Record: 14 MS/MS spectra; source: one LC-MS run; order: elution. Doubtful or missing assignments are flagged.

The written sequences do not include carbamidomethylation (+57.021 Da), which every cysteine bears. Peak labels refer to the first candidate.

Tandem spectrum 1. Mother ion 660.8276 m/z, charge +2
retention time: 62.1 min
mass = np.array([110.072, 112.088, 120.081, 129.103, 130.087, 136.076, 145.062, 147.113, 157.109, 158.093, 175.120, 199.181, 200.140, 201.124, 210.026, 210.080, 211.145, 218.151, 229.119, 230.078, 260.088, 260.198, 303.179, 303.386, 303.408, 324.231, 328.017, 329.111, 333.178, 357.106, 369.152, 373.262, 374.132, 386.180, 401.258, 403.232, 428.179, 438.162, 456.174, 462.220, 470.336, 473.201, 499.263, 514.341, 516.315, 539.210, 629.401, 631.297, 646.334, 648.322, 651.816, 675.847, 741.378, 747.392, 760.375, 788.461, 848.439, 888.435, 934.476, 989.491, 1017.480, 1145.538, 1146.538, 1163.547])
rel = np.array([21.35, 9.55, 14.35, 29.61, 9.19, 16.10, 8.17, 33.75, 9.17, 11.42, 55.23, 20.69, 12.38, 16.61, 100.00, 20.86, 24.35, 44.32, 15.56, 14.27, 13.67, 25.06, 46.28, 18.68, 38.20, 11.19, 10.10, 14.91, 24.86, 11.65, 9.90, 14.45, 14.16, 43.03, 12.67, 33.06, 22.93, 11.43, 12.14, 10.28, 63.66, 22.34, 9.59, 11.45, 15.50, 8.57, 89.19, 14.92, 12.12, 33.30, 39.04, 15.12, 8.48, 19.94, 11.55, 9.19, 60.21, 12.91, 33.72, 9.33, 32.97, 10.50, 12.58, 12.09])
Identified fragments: 112.09 [immonium R-NH3], 120.08 [immonium F], 157.11 [y1-H2O], 158.09 [y1-NH3], 175.12 [y1], 303.18 [y2], 369.15 [b3-NH3], 386.18 [b3], 499.26 [b4], 646.33 [b5], 651.82 [prec-NH3 2+], 760.38 [b6], 888.44 [b7], 934.48 [y7], 989.49 [a8], 1017.48 [b8], 1145.54 [b9], 1146.54 [b9 isotope], 1163.55 [y9]
Proposed sequence: RNDLFNQEQR as its M+1 isotope - 0.99
Mods: none
Share of listed intensity explained: 27%
Bonds covered: 8 of 9
Order taken from the database: N2-D3

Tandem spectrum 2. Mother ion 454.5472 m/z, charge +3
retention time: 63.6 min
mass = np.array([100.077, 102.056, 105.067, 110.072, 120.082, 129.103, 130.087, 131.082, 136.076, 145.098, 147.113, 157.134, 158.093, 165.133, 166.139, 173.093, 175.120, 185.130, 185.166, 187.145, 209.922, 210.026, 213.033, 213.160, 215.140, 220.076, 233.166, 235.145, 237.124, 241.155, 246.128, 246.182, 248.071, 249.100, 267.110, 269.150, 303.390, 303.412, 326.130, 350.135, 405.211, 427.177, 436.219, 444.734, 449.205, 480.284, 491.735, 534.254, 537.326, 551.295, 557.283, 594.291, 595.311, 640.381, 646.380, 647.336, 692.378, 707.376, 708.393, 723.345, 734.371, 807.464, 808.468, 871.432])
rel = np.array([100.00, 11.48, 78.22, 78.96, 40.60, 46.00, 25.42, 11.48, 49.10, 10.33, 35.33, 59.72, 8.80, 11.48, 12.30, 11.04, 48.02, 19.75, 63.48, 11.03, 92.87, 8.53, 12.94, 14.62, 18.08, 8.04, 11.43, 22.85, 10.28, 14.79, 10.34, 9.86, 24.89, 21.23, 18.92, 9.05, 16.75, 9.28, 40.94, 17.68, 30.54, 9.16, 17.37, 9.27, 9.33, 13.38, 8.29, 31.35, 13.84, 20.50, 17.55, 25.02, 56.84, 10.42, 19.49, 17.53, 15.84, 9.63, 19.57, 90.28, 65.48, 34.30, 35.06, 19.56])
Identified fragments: 102.06 [immonium E], 110.07 [immonium H], 158.09 [y1-NH3], 175.12 [y1], 220.08 [a2], 248.07 [b2], 405.21 [y3], 436.22 [y7 2+], 491.74 [y8-H2O 2+], 534.25 [y4], 557.28 [y9 2+], 647.34 [y5], 734.37 [y6], 871.43 [y7]
Proposed sequence: SCLEHSLETER as its M+1 isotope - 0.99
Mods: only the fixed ones
Share of listed intensity explained: 22%
Bonds covered: 7 of 10
Order taken from the database: S1-C2, L3-E4, T9-E10

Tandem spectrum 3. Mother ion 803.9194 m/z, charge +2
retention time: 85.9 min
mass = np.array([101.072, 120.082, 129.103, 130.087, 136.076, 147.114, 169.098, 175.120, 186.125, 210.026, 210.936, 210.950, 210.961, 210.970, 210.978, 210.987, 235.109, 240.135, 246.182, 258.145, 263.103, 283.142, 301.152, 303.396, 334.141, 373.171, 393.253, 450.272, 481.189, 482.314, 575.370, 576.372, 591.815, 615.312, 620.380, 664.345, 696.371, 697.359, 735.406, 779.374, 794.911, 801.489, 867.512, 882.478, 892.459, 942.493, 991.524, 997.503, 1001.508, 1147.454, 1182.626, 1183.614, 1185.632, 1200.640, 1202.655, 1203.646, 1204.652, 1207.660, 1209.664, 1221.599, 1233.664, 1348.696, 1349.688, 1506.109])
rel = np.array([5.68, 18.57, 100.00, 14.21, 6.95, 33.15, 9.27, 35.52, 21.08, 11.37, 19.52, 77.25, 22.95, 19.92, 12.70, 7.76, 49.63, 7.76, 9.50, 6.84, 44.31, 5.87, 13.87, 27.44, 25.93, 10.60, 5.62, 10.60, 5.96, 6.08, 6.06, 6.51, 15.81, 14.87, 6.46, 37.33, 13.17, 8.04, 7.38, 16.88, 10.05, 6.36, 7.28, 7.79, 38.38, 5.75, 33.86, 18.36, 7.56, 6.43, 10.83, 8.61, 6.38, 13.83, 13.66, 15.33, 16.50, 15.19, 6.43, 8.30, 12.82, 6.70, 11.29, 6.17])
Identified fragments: 120.08 [immonium F], 175.12 [y1], 240.14 [b2-H2O], 258.15 [b2], 373.17 [b3], 615.31 [b5], 664.35 [y5], 696.37 [b6-H2O], 697.36 [b6-NH3], 779.37 [y6], 794.91 [prec-NH3 2+], 892.46 [y7], 942.49 [b8], 991.52 [y8], 1233.66 [y10], 1348.70 [y11], 1349.69 [y11 isotope]
Proposed sequence: KEDNKVIDFNLDR as its M+1 isotope - 0.99
Mods: none
Share of listed intensity explained: 27%
Bonds covered: 7 of 12
Order taken from the database: K1-E2, N4-K5, F9-D12

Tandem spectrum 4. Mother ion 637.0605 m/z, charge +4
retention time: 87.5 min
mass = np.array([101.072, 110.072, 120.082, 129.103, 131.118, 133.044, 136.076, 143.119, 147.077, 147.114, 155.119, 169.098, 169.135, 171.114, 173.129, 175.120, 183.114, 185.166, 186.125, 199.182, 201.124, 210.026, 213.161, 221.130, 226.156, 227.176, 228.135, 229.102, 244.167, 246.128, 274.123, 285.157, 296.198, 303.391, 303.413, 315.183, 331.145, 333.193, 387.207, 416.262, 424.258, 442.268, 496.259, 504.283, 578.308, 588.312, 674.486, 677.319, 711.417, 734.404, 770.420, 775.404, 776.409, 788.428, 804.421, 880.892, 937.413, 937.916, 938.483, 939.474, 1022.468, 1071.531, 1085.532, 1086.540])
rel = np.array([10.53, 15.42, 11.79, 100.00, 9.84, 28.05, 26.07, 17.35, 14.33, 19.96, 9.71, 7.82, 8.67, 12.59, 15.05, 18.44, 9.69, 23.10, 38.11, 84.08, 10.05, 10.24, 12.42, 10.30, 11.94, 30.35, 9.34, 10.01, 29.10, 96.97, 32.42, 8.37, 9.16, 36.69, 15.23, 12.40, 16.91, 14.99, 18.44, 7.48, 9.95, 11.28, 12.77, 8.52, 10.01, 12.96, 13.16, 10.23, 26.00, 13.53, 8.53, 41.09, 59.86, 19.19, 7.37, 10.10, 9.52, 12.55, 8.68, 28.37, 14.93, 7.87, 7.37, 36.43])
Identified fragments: 101.07 [immonium Q], 110.07 [immonium H], 129.10 [y1-H2O], 133.04 [immonium C(cam)], 136.08 [immonium Y], 147.11 [y1], 199.18 [a2], 226.16 [y2-H2O], 227.18 [b2], 244.17 [y2], 285.16 [internal-GLN], 331.15 [internal-CIG], 387.21 [b3], 424.26 [y4-H2O], 442.27 [y4], 677.32 [y11 2+], 937.41 [y15 2+], 937.92 [y15 2+ isotope], 1022.47 [y17 2+]
Proposed sequence: IICIGLNYQDHCDEQNKPTPK as its M+2 isotope - 0.90
Mods: only the fixed ones
Share of listed intensity explained: 36%
Bonds covered: 8 of 20
Order taken from the database: G5-L6, N7-D10, H11-K17, P18-T19

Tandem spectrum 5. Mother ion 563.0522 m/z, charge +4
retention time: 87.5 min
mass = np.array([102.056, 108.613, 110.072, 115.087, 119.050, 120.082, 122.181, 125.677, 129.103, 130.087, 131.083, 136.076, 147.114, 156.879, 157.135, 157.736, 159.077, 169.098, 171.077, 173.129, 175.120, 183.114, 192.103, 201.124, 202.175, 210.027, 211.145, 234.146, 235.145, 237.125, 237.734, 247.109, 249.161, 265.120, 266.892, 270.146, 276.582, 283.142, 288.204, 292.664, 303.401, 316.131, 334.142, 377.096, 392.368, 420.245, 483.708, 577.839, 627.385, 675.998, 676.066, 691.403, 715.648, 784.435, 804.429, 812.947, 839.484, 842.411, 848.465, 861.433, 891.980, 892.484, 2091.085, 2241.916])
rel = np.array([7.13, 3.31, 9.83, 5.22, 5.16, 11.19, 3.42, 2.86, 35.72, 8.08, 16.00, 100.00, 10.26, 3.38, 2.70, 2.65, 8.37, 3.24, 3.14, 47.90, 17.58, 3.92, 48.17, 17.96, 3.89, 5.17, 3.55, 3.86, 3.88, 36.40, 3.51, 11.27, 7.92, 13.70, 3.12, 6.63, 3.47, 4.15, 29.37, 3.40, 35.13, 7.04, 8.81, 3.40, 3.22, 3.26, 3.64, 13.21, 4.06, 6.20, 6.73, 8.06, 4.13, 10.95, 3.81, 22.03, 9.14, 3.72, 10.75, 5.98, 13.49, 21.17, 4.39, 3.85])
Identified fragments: 102.06 [immonium E], 131.08 [internal-SA-CO], 136.08 [immonium Y], 159.08 [internal-SA], 173.13 [internal-SL-CO], 175.12 [y1], 183.11 [internal-SL-H2O], 201.12 [internal-SL], 211.15 [internal-PL], 237.13 [a2], 247.11 [b2-H2O], 265.12 [b2], 288.20 [y2], 334.14 [b3-H2O], 577.84 [y10 2+], 627.39 [y5], 691.40 [y12 2+], 784.44 [y14 2+], 804.43 [y15-NH3 2+], 812.95 [y15 2+], 848.47 [y16 2+], 891.98 [y17 2+], 892.48 [y17 2+ isotope]
Proposed sequence: YTSLSAGGENLAGKDRPLEIR as its M+2 isotope - 0.99
Mods: none
Share of listed intensity explained: 58%
Bonds covered: 10 of 20
Order taken from the database: Y1-T2, S3-L4, G8-E9, N10-L11, A12-R16, P17-E19

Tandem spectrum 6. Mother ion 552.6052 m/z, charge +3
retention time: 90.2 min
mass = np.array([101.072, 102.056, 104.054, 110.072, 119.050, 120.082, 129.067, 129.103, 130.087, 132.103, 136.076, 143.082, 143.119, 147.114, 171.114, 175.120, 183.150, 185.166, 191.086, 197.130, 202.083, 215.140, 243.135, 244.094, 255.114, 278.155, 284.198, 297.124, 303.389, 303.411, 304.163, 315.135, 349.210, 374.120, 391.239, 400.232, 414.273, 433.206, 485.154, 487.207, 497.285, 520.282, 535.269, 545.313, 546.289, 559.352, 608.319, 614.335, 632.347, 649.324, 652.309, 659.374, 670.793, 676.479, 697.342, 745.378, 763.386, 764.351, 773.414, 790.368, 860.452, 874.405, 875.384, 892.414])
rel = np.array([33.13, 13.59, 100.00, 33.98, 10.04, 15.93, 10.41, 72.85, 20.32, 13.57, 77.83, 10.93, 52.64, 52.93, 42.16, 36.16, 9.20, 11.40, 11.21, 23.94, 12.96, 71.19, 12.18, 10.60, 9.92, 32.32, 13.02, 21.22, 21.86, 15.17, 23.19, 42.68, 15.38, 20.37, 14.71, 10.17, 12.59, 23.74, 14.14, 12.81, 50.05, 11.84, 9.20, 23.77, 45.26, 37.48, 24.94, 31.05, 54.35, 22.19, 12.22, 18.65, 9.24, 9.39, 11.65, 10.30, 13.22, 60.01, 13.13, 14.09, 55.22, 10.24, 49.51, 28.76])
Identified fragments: 101.07 [immonium Q], 102.06 [immonium E], 104.05 [immonium M], 129.10 [y1-H2O], 130.09 [y1-NH3], 147.11 [y1], 278.16 [y2], 374.12 [internal-DEE], 391.24 [y3], 414.27 [b4], 487.21 [internal-DEEL], 520.28 [y4], 545.31 [b5], 614.34 [b6-H2O], 632.35 [b6], 649.32 [y5], 745.38 [b7-H2O], 763.39 [b7], 764.35 [y6], 875.38 [y7-NH3], 892.41 [y7]
Proposed sequence: KLTAMSMQDEELMK as its M+1 isotope - 0.99
Mods: none
Share of listed intensity explained: 41%
Bonds covered: 10 of 13
Order taken from the database: K1-A4

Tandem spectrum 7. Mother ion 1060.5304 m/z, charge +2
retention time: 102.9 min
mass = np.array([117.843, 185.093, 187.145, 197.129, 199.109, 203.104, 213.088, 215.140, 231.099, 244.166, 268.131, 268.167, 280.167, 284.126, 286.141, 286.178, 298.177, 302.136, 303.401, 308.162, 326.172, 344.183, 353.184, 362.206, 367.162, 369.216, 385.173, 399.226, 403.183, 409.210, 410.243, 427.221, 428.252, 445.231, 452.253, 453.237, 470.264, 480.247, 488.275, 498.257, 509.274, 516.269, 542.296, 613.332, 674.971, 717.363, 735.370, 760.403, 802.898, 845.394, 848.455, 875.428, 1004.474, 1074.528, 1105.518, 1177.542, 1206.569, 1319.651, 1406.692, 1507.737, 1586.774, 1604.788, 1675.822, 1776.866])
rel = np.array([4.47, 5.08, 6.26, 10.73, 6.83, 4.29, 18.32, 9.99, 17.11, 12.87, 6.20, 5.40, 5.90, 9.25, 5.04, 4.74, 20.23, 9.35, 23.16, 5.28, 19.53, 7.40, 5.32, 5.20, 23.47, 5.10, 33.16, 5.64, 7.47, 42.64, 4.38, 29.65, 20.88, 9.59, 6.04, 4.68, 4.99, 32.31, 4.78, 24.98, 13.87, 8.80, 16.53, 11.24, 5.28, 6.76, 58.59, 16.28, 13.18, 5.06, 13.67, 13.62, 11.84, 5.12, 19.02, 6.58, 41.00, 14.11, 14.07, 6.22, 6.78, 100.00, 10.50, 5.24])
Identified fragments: 185.09 [internal-PS], 187.15 [internal-TI-CO], 197.13 [internal-TI-H2O], 199.11 [internal-PT], 203.10 [a2], 213.09 [b2-H2O], 215.14 [internal-TI], 231.10 [b2], 244.17 [y2], 268.13 [internal-PTS-H2O], 268.17 [internal-ITA-H2O], 286.14 [internal-PTS], 286.18 [internal-ITA], 326.17 [b3-H2O], 344.18 [b3], 399.23 [internal-PTSL], 410.24 [y4-H2O], 427.22 [b4-H2O], 428.25 [y4], 445.23 [b4], 488.28 [a5], 498.26 [b5-H2O], 516.27 [b5], 542.30 [y5], 613.33 [y6], 760.40 [y7], 802.90 [y15 2+], 875.43 [y8], 1004.47 [y9], 1105.52 [y10], 1206.57 [y11], 1319.65 [y12], 1406.69 [y13], 1586.77 [y15-H2O], 1604.79 [y15], 1675.82 [y16], 1776.87 [y17]
Proposed sequence: ETITAPTSLTTEDFANPSPK - 0.99
Mods: none
Share of listed intensity explained: 59%
Bonds covered: 15 of 19
Termini: one end was not made by the enzyme
Order taken from the database: E1-T2, P6-T7, P17-S18, P19-K20

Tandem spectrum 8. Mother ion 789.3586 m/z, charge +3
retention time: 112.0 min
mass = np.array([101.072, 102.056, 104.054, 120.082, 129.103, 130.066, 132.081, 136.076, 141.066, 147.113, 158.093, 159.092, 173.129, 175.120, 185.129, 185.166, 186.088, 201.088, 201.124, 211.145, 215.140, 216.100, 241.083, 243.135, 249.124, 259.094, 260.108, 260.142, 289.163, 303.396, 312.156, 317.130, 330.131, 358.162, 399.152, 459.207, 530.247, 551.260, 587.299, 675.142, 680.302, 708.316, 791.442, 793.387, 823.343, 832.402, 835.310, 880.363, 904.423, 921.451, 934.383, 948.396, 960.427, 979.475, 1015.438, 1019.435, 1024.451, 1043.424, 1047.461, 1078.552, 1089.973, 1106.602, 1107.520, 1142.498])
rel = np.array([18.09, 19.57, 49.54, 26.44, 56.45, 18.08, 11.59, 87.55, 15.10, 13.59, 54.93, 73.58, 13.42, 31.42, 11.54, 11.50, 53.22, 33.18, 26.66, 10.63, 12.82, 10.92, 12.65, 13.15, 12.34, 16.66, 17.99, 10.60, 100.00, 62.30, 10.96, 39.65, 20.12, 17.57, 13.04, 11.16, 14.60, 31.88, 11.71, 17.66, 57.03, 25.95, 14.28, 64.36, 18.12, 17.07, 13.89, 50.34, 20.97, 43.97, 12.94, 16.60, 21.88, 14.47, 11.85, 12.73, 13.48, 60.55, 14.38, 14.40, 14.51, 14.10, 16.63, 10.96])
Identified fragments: 101.07 [immonium Q], 102.06 [immonium E], 120.08 [immonium F], 136.08 [immonium Y], 158.09 [y1-NH3], 175.12 [y1], 249.12 [a2], 358.16 [internal-EEV], 708.32 [y6], 823.34 [y7], 880.36 [y8], 1043.42 [y9], 1142.50 [y10]
Proposed sequence: FEEVQQAVAGYVYGDSTCGQR as its M+2 isotope - 0.70 or FEEVQQ[Deamidated]AVAGYVYGDSTCGQR as its M+1 isotope - 0.10 or FEEVQ[Deamidated]QAVAGYVYGDSTCGQR as its M+1 isotope - 0.10

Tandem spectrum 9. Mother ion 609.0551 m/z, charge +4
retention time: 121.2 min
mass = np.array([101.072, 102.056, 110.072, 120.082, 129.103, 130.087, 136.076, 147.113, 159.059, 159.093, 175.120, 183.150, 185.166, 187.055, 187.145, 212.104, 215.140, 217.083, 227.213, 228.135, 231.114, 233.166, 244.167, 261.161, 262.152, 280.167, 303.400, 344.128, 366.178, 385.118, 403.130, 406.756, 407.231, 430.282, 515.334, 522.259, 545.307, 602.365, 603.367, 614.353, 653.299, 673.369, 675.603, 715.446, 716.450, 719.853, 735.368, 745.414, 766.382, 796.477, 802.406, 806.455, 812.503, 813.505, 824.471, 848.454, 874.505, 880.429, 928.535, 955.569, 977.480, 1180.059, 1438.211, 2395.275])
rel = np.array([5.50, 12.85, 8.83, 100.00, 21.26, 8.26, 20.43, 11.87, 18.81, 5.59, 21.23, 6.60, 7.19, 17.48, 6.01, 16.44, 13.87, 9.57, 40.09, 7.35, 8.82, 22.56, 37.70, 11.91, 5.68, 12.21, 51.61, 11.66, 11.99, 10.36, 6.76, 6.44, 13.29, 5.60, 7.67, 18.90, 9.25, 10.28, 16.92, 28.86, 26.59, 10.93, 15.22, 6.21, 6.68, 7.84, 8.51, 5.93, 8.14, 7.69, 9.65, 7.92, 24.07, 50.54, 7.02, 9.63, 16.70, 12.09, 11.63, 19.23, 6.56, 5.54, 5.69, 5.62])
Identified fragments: 102.06 [immonium E], 110.07 [immonium H], 120.08 [immonium F], 129.10 [y1-H2O], 130.09 [y1-NH3], 136.08 [immonium Y], 147.11 [y1], 244.17 [y2], 366.18 [b3], 407.23 [y3], 522.26 [y4], 653.30 [y5], 719.85 [b12-NH3 2+], 735.37 [y18 3+], 766.38 [y6], 880.43 [y7], 977.48 [y8]
Proposed sequence: LDHIDKETLENFPNIMDYPK as its M+1 isotope - 0.98
Mods: none
Share of listed intensity explained: 35%
Bonds covered: 10 of 19
Order taken from the database: L1-D2, I4-F12

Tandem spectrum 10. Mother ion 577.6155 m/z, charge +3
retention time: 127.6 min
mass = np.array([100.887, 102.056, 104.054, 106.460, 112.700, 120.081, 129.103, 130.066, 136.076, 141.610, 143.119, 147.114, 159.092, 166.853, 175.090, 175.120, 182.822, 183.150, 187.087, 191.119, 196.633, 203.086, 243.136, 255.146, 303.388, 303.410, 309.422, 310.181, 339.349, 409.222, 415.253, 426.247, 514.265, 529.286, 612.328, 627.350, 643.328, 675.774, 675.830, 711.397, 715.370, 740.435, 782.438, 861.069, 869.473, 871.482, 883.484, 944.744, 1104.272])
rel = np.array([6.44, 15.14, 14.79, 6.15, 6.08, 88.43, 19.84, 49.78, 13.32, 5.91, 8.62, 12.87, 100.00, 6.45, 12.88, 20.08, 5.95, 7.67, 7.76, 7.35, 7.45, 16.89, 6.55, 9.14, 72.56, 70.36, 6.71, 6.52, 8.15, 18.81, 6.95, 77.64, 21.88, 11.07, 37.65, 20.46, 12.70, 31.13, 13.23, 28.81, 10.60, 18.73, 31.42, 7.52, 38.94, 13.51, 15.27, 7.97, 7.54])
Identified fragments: 104.05 [immonium M], 159.09 [immonium W], 175.09 [a2], 175.12 [y1], 203.09 [b2], 255.15 [y2-NH3], 409.22 [y4-NH3], 426.25 [y4], 612.33 [y5], 711.40 [y6], 782.44 [y7], 883.48 [y8]
Proposed sequence: MAVDQDWTAVWPGPR as its M+2 isotope - 0.99
Mods: none
Share of listed intensity explained: 36%
Bonds covered: 7 of 14
Order taken from the database: M1-A2, V3-W7, P12-P14

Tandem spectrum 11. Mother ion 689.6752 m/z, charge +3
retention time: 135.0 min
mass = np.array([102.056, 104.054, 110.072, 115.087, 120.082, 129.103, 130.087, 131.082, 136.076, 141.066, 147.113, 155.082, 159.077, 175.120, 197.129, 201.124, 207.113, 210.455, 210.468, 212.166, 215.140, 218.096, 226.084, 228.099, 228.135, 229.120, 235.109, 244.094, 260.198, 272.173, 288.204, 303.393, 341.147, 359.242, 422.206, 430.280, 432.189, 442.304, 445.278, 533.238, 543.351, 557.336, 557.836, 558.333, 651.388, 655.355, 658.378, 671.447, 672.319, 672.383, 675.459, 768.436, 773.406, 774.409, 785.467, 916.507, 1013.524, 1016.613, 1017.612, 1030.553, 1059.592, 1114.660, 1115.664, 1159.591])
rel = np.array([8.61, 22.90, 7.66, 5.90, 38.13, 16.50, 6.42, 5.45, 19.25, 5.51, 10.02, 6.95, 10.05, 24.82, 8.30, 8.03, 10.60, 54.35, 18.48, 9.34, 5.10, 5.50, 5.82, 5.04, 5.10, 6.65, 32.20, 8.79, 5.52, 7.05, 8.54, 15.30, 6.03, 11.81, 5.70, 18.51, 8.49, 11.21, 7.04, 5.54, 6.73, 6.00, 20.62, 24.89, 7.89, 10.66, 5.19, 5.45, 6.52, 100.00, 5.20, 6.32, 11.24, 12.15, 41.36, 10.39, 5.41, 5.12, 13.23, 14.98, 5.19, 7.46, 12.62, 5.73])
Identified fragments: 102.06 [immonium E], 104.05 [immonium M], 120.08 [immonium F], 131.08 [a2], 141.07 [b2-H2O], 159.08 [b2], 175.12 [y1], 201.12 [internal-DL-CO], 226.08 [internal-EN-H2O], 228.10 [b3-H2O], 228.14 [internal-IN], 229.12 [internal-DL], 244.09 [internal-EN], 288.20 [y2], 359.24 [y3], 430.28 [y4], 432.19 [b5-H2O], 533.24 [b6-H2O], 558.33 [y5], 655.36 [y6-NH3], 672.38 [y6], 768.44 [y7-NH3], 785.47 [y7], 916.51 [y8], 1013.52 [y9-NH3], 1030.55 [y9], 1159.59 [y10]
Proposed sequence: GTSGFTGADLENMINQAALR as its M+1 isotope - 0.99
Mods: none
Share of listed intensity explained: 51%
Bonds covered: 11 of 19
Order taken from the database: G1-T2, S3-L10

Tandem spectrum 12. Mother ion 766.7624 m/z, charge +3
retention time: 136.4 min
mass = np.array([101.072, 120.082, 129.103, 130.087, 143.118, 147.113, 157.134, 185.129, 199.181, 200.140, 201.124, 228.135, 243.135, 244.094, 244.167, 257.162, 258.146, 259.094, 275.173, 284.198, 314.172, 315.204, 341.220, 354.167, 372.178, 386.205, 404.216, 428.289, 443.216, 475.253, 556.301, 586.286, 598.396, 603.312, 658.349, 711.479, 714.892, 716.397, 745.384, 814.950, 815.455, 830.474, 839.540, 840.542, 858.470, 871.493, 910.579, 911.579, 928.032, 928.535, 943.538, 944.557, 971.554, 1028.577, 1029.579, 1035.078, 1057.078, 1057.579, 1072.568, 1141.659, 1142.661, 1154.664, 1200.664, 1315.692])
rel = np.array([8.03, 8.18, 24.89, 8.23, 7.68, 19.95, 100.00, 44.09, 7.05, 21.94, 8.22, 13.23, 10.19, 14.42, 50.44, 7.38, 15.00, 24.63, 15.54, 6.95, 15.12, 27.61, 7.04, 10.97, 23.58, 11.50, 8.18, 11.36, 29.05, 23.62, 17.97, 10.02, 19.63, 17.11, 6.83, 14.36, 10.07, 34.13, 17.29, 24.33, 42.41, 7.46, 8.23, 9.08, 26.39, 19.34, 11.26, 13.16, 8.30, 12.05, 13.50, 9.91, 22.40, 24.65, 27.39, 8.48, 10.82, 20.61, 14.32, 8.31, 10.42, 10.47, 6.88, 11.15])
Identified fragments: 101.07 [immonium Q], 129.10 [y1-H2O], 130.09 [y1-NH3], 147.11 [y1], 157.13 [a2], 185.13 [b2], 200.14 [internal-QV-CO], 201.12 [internal-IS], 228.14 [internal-QV], 243.14 [internal-IE], 257.16 [y2-H2O], 258.15 [y2-NH3], 259.09 [internal-EE], 275.17 [y2], 314.17 [b3], 341.22 [internal-QVL], 354.17 [internal-IEE-H2O], 372.18 [internal-IEE], 386.21 [y3-H2O], 404.22 [y3], 443.22 [b4], 475.25 [y4], 556.30 [b5], 586.29 [y5-NH3], 603.31 [y5], 658.35 [y11 2+], 714.89 [y12 2+], 716.40 [y6], 814.95 [y14 2+], 815.46 [y14 2+ isotope], 871.49 [y15 2+], 928.03 [y16 2+], 928.54 [y16 2+ isotope], 1057.08 [y18 2+], 1057.58 [y18 2+ isotope], 1072.57 [y9], 1200.66 [y10], 1315.69 [y11]
Proposed sequence: AIEELISLLDKEQVLQAEQK as its M+1 isotope - 0.99
Mods: none
Share of listed intensity explained: 64%
Bonds covered: 15 of 19
Order taken from the database: A1-I2, S7-L8, E12-V14

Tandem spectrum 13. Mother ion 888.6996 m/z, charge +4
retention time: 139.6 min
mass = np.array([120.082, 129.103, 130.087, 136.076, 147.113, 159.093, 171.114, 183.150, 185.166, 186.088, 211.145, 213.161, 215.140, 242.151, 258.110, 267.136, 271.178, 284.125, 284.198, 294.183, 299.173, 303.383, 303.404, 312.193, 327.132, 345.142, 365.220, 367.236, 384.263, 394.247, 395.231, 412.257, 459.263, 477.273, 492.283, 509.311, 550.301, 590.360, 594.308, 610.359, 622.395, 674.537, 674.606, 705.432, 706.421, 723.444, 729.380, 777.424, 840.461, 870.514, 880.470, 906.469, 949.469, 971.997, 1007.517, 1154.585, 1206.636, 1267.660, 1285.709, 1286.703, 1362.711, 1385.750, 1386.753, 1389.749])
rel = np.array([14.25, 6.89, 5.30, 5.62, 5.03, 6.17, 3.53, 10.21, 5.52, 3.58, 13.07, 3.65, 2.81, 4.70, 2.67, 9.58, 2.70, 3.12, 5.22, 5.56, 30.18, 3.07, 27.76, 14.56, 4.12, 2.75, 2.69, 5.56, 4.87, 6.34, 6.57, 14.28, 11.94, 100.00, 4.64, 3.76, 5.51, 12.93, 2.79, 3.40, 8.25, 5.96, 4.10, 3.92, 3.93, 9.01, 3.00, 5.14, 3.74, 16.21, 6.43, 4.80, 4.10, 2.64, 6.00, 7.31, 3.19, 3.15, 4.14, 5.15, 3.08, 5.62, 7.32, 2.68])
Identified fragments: 120.08 [immonium F], 129.10 [y1-H2O], 130.09 [y1-NH3], 147.11 [y1], 159.09 [immonium W], 267.14 [y5-NH3 2+], 294.18 [y2], 365.22 [y3], 550.30 [y5], 777.42 [y7], 840.46 [b8], 906.47 [y8], 1007.52 [y9], 1154.59 [y10], 1267.66 [y11]
Proposed sequence: AKNVDQAIEWNNEVEQGLSSAIFTENIGQAFK as its M+1 isotope - 0.80

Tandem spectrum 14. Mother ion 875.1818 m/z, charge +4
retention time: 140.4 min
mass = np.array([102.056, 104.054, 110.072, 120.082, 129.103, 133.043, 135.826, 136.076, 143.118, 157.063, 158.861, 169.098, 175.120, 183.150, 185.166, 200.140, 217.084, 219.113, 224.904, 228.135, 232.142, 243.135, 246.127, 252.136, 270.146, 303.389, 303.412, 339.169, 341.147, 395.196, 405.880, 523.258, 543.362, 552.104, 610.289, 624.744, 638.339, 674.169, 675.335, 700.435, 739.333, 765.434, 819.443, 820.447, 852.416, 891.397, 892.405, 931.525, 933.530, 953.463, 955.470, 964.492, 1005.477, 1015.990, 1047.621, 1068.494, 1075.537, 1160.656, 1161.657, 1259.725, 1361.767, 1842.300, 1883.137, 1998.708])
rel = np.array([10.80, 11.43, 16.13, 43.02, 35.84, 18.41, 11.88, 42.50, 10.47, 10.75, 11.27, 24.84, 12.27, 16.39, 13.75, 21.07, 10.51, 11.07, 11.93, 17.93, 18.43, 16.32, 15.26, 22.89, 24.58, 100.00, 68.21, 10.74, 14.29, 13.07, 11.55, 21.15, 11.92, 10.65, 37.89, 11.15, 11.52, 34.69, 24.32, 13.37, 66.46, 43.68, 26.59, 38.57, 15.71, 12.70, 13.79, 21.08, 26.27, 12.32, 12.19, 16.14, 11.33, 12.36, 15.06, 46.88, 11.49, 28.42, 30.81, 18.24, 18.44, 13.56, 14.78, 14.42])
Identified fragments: 102.06 [immonium E], 104.05 [immonium M], 120.08 [immonium F], 129.10 [y1-H2O], 133.04 [immonium C(cam)], 200.14 [b2], 341.15 [internal-NEP], 395.20 [y3], 523.26 [y5], 610.29 [y6], 675.34 [y7-CH4SO], 739.33 [y7], 852.42 [y8], 953.46 [y9], 964.49 [b17 2+], 1068.49 [y10]
Proposed sequence: AKLDNNEPLKQFADTLEQVCIDTIESGAM[Oxidation]TK as its M+2 isotope - 0.40 or AKLDNNEPLKQFADTLEQ[Deamidated]VCIDTIESGAM[Oxidation]TK as its M+1 isotope - 0.35 or AKLDNN[Deamidated]EPLKQFADTLEQVCIDTIESGAM[Oxidation]TK as its M+1 isotope - 0.05 or AKLDN[Deamidated]NEPLKQFADTLEQVCIDTIESGAM[Oxidation]TK as its M+1 isotope - 0.05

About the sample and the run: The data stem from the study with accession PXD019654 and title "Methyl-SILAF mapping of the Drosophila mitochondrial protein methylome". Taxonomy: Drosophila melanogaster. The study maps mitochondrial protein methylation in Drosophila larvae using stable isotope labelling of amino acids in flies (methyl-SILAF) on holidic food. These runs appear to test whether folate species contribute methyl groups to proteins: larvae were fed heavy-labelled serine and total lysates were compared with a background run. The enzyme used for digestion was trypsin. Frag. method: HCD.